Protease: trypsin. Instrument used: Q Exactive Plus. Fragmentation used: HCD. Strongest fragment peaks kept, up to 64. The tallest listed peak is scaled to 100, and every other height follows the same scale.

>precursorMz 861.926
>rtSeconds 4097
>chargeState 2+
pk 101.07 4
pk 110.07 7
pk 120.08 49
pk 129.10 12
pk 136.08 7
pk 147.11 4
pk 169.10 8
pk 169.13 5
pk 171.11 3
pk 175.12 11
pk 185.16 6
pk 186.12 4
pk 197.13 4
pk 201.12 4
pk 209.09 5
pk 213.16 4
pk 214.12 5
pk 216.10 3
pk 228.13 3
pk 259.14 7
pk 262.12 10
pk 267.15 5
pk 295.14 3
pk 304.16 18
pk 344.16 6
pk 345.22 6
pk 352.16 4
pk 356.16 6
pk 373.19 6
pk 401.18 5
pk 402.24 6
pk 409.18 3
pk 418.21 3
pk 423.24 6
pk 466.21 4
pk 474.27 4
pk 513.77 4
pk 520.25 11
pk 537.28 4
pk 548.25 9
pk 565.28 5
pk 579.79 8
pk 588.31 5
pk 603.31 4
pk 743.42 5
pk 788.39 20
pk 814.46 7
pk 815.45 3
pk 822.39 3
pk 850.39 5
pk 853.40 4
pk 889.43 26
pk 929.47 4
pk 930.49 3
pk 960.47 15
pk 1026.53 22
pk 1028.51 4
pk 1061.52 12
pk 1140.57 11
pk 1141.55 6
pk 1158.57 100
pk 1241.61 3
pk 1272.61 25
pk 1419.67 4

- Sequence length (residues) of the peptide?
  Residues: 16.

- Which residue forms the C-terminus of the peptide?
  R (arginine).

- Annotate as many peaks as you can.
  y1 +R at 175.12, y3 +GL at 345.22, y4 +E at 474.27, y5 +E at 603.31, y7 +GQ at 788.39, y8 +T at 889.43, y9 +A at 960.47, y10 +T at 1061.52, y11 +P at 1158.57, y11++ at 579.79, y12 +N at 1272.61, y13 +F at 1419.67, b3 +VGF at 304.16, b5 +FN at 565.28, y11-H2O at 1140.57, y11-NH3 at 1141.55, b5-NH3 at 548.25, a2 at 129.10, a5 at 537.28, internal-GL at 171.11, internal-FN at 262.12, internal-FF-CO at 267.15, internal-FF at 295.14, internal-GFF at 352.16, internal-FFN at 409.18, internal-GFFN at 466.21, imm(Q) at 101.07, imm(F) at 120.08

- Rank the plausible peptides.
  VGFFNPTATGQEEGLR
How sure: secure, 99%